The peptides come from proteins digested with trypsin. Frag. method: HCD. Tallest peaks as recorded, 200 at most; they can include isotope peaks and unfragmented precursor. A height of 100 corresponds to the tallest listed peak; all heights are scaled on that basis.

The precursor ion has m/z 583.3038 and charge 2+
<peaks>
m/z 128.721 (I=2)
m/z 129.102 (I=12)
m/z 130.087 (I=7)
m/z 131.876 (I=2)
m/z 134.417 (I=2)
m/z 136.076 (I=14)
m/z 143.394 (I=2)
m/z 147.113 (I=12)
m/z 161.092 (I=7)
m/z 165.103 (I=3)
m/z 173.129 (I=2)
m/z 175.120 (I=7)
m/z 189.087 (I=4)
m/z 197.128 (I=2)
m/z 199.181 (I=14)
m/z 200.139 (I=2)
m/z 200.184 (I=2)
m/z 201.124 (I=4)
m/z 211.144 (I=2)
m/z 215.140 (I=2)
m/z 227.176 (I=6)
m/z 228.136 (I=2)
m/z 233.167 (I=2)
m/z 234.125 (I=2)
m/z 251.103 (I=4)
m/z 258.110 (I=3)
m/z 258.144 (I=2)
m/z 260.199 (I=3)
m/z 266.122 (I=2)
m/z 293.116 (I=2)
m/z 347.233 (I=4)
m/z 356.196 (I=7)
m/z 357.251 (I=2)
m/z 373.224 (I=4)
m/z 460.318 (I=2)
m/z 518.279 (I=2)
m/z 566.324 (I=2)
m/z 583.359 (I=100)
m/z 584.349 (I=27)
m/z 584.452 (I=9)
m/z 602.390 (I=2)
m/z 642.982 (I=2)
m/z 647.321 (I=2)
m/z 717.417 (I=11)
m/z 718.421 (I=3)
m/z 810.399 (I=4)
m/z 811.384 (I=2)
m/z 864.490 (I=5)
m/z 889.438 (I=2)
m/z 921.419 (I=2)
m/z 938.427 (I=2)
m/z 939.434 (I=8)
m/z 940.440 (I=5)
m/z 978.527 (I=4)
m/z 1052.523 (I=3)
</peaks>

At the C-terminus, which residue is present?
The residue is lysine (K).

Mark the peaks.
y1 +K (147.113); y4 +LEE (518.279); y5 +E (647.321); y6 +Y (810.399); y7 +E (939.434); y8 +L (1052.523); b2 +LL (227.176); y1-H2O (129.102); y1-NH3 (130.087); y2-H2O (258.144); y7-H2O (921.419); a2 (199.181); imm(Y) (136.076); a2 isotope (200.184); y7 isotope (940.440)

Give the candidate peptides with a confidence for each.
LLEYELEEK (almost certain)

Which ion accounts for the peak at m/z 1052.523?
That peak, m/z 1052.523, is y8: the last 8 residues (LEYELEEK), charge 1+.

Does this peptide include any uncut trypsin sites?
It has none.